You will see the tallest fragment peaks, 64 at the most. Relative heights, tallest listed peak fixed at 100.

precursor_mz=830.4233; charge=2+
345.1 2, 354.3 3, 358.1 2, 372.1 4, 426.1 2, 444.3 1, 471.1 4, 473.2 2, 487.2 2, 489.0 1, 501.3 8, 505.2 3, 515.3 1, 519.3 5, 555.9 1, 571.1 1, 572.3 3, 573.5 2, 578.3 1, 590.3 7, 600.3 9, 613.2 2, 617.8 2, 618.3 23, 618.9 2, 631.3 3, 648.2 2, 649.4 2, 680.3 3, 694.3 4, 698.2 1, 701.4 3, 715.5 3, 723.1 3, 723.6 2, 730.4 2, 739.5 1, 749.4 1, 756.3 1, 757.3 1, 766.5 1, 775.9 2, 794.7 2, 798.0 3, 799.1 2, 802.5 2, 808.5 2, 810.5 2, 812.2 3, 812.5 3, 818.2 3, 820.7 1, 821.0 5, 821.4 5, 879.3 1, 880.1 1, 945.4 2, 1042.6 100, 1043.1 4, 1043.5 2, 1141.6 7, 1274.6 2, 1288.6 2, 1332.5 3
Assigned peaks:
354.3	b3-18
372.1	b3
473.2	y9^2+
501.3	b4-18
519.3	b4
590.3	a5
600.3	b5-18
618.3	b5
701.4	y13^2+
715.5	b6
812.5	b7
1042.6	y10
1141.6	y11
Best candidate: EELFVPPTTSVDPTK, probability 99%
Mods: none | Molecular formula: C75H118N16O26 | Error: -5.0 ppm | Intensity explained: 61% | Bond coverage: 6 of 14 | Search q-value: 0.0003 | From protein: 40S ribosomal protein S3 (AB1Y20_010291, A0AB34K8H5) | Residues: 215-229 | Precursor neutral mass: 1658.832 Da

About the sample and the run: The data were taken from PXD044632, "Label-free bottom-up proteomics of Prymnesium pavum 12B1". Sampled organism(s): Prymnesium parvum. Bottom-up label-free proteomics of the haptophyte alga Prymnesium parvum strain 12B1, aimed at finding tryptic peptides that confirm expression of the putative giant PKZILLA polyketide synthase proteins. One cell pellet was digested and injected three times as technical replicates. Recorded for this sample: strain: 12B1; material: lyophilized cell pellet; extract: tryptic peptides (urea/SDS lysate). The digest was prepared with trypsin. These are CID spectra acquired on Orbitrap Fusion. The fragment scans are low resolution (about ±0.5 m/z).